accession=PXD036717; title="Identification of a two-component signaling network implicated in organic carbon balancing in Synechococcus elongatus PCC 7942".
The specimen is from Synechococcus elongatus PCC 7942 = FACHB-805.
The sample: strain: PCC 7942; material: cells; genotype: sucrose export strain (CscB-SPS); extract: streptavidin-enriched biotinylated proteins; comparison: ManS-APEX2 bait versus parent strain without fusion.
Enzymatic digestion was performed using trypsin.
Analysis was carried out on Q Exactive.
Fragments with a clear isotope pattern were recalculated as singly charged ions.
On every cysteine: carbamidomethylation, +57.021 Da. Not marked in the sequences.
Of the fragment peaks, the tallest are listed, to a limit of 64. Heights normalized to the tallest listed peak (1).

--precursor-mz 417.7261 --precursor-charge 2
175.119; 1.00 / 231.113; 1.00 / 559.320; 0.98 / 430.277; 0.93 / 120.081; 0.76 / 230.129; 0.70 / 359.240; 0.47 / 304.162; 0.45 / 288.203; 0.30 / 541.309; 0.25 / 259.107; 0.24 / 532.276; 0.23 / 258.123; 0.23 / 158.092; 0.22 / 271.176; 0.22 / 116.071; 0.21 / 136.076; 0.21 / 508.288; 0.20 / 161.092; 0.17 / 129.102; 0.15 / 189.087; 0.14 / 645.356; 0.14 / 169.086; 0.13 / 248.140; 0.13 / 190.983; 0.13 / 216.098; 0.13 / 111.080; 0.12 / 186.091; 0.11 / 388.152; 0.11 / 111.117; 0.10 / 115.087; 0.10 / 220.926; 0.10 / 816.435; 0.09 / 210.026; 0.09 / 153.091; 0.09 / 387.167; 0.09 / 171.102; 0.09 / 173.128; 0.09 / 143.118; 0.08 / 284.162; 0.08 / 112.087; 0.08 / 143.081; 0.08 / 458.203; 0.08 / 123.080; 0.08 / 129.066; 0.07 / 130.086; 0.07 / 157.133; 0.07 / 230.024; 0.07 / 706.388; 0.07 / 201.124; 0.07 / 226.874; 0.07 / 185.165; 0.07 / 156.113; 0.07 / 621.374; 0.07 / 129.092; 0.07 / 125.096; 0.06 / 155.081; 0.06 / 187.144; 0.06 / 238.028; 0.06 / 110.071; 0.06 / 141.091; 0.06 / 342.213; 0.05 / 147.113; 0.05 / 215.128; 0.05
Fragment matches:
mz,ion
112.087,imm. R-NH3
115.087,internal AA-CO
120.081,imm. F
143.081,internal AA
158.092,y1-NH3
175.119,y1
248.140,a2
258.123,b2-H2O
259.107,b2-NH3
271.176,y2-NH3
288.203,y2
342.213,y3-NH3
359.240,y3
387.167,b3-H2O
388.152,b3-NH3
430.277,y4
458.203,b4-H2O
541.309,y5-H2O
559.320,y5
706.388,y6
Proposed sequence: QFEAALR, probability 0.99
Chemical formula: C37H59N11O11; Calculated mass: 833.4396 Da; Explained intensity: 51%; Cleavages seen: 6 of 6; Source protein: Twitching motility protein (Synpcc7942_2349, Q31KP0); Organism: Synechococcus elongatus